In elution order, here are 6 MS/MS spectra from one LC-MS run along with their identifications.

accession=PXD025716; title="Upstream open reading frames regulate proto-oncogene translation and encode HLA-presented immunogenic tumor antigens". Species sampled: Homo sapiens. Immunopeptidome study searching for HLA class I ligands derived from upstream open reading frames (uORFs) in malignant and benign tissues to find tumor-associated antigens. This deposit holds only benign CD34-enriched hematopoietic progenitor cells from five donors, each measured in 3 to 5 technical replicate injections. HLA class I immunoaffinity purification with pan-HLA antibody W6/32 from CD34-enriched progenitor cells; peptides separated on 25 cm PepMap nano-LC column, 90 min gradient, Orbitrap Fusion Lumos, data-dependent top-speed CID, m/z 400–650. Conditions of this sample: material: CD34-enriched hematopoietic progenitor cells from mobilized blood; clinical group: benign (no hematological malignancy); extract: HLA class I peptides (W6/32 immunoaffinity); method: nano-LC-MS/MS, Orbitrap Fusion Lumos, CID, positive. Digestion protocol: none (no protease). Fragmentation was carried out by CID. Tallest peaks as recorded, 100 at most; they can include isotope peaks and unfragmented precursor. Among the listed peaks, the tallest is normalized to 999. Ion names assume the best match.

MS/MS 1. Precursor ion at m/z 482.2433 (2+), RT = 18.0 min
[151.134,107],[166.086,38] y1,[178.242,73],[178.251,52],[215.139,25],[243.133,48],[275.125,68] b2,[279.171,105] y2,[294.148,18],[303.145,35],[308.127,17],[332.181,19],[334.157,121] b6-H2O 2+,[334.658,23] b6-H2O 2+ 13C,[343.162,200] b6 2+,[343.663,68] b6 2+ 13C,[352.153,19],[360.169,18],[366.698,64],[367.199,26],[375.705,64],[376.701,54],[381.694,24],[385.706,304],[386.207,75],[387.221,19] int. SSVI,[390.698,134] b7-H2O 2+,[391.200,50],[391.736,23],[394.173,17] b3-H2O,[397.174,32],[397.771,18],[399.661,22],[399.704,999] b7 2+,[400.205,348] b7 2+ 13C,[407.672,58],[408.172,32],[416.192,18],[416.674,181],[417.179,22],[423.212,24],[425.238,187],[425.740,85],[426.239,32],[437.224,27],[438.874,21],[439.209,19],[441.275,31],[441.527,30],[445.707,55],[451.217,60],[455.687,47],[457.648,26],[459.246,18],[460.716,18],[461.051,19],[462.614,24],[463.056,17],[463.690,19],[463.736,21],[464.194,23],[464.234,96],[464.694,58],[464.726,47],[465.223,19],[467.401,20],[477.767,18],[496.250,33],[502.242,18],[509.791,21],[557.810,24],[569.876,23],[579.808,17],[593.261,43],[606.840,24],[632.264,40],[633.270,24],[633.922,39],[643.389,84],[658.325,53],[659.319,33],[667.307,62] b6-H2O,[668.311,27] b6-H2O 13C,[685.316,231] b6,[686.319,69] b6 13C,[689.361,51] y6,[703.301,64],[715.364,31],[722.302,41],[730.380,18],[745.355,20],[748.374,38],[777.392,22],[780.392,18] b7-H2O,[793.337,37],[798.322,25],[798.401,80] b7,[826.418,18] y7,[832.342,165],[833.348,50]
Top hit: HHHSSVIF (0.90)
Bond coverage: 4 of 7
Observed mass: 962.472 Da
Likely co-fragmented peptide: GLAEDSPKM[+15.9949], charge 2, m/z 482.22; its peaks: y2 294.148, y3 391.200, y5 593.261, y6 722.302, y7 793.337

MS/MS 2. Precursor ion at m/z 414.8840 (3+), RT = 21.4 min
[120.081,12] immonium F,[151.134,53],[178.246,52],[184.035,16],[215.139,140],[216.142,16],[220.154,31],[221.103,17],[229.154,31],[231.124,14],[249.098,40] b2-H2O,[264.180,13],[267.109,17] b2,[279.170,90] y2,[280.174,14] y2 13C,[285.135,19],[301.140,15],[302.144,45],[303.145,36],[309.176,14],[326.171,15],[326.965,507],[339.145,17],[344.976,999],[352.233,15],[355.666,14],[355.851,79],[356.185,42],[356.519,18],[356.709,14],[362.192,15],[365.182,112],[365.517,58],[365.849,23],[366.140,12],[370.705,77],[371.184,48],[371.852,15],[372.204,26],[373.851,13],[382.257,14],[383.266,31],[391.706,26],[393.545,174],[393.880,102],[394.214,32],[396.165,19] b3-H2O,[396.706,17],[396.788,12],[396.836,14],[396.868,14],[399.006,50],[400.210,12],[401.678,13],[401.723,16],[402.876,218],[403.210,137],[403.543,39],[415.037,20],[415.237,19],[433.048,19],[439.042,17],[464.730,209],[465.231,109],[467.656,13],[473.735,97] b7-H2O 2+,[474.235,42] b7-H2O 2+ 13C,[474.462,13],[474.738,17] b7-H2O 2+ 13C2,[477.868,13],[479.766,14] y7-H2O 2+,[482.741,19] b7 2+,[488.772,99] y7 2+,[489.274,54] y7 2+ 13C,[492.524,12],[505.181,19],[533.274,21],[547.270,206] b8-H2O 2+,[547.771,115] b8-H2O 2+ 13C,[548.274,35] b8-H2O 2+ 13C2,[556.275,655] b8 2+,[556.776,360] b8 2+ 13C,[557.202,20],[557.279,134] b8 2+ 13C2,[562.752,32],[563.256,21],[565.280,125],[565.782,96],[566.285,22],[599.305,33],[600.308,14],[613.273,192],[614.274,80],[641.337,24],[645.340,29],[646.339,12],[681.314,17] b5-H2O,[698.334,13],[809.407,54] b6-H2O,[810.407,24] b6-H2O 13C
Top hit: EHFREKHFL (0.98)
Bond coverage: 3 of 8
Observed mass: 1241.630 Da

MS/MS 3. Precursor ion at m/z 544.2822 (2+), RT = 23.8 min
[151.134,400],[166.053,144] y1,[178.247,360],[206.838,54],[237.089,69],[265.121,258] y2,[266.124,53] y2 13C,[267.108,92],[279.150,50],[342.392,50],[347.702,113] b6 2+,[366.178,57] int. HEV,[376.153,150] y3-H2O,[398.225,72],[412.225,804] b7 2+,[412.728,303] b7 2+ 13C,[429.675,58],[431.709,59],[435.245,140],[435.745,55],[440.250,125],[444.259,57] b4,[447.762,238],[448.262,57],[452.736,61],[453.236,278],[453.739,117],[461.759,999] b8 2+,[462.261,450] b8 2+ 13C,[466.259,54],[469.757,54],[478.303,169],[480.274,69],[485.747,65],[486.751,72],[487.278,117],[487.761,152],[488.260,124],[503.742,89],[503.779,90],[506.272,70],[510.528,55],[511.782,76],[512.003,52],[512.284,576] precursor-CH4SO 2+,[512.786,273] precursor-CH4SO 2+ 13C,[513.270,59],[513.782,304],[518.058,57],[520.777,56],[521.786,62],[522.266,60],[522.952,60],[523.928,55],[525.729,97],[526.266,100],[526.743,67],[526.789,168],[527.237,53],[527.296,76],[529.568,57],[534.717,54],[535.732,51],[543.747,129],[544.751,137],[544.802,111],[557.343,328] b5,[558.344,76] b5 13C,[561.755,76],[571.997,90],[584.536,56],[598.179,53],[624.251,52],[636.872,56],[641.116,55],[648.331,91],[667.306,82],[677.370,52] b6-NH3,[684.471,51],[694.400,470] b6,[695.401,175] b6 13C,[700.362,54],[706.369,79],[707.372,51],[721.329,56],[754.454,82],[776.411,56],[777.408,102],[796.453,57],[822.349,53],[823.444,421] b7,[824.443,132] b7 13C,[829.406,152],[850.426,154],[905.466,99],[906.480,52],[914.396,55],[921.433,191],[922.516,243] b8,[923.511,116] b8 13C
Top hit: TRSVLHEVM[+15.9949] (0.99)
Bond coverage: 5 of 8
Observed mass: 1086.550 Da

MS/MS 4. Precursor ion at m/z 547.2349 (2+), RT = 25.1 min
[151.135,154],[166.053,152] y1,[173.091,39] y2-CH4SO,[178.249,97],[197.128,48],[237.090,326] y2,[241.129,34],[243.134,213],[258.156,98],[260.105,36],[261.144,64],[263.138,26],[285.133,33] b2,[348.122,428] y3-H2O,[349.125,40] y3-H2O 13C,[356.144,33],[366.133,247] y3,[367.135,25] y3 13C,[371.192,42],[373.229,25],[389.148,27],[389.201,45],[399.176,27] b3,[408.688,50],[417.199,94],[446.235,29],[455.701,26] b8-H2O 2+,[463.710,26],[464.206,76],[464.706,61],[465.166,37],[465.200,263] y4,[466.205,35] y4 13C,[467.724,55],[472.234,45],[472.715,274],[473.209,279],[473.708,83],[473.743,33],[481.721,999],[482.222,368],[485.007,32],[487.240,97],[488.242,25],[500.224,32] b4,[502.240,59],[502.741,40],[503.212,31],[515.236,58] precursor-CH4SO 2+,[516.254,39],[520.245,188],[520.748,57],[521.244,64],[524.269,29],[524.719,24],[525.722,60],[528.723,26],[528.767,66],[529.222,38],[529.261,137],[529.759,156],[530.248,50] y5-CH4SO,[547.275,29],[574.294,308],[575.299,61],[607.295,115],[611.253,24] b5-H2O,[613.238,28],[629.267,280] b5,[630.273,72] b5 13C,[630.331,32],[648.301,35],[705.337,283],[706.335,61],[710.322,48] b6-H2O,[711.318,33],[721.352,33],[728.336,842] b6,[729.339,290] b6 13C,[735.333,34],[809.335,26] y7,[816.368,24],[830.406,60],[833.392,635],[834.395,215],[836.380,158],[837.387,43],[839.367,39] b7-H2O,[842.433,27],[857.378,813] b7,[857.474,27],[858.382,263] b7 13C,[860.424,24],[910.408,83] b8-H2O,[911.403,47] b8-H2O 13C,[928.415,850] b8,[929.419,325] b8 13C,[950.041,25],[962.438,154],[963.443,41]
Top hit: FHNTEVEAM[+15.9949] (0.99)
Bond coverage: 7 of 8
Observed mass: 1092.455 Da
Likely co-fragmented peptide: TRTSQMQEL, charge 2, m/z 547.27; its peaks: b2 258.156, y2 261.144, y3 389.201, b4 446.235, y4 520.245, b5 574.294, y5 648.301, b6 705.337, y6 735.333, b7 833.392, y7 836.380, b8 962.438

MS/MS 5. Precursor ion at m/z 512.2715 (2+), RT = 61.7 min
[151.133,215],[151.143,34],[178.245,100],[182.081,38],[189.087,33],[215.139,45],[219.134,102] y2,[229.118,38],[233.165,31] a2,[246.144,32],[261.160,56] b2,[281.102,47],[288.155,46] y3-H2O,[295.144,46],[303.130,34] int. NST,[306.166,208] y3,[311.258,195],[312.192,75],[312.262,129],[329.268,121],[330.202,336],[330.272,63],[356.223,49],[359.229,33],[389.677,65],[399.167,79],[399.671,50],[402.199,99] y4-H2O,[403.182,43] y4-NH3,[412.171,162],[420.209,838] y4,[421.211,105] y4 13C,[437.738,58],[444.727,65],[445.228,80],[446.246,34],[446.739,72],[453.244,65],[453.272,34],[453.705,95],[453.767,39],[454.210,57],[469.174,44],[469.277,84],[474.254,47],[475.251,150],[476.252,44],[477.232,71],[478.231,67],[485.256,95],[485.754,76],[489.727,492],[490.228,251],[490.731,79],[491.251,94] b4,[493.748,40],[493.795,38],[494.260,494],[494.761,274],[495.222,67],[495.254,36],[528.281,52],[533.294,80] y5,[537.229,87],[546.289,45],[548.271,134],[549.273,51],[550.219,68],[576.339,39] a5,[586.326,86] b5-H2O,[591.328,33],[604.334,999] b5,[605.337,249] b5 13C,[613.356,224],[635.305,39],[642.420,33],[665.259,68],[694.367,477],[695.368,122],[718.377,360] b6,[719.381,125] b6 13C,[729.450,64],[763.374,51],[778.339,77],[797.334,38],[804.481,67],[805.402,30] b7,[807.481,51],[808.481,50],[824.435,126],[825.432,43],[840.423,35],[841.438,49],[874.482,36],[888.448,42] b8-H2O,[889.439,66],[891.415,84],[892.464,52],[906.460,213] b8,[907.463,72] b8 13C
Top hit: FLTEINSTV (0.99)
Bond coverage: 6 of 8
Observed mass: 1022.528 Da

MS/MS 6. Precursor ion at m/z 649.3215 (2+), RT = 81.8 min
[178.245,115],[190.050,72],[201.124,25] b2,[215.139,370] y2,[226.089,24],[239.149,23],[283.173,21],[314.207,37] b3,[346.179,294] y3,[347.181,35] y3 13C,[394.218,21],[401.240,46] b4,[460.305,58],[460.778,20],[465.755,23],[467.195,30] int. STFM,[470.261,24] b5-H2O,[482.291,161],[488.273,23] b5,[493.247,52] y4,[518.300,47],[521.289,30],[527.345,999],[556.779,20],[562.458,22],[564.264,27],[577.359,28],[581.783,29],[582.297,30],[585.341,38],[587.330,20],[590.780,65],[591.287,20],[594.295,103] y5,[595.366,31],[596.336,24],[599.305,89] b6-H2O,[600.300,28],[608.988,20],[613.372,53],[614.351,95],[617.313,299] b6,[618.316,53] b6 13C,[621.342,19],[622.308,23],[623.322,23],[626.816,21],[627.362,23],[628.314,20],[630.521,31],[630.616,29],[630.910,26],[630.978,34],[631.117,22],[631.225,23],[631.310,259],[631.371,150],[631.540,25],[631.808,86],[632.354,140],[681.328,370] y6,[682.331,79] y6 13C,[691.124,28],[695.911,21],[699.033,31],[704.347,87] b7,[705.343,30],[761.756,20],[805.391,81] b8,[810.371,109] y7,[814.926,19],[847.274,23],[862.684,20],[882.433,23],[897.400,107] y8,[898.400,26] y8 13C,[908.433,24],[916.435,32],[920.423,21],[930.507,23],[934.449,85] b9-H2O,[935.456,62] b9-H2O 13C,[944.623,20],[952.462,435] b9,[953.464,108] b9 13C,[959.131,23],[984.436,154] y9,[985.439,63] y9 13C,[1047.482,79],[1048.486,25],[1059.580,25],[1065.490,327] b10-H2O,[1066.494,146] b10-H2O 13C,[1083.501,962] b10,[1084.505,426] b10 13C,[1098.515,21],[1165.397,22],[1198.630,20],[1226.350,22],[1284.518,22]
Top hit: SLLSSESTFMPV (0.99)
Bond coverage: 9 of 11
Observed mass: 1296.628 Da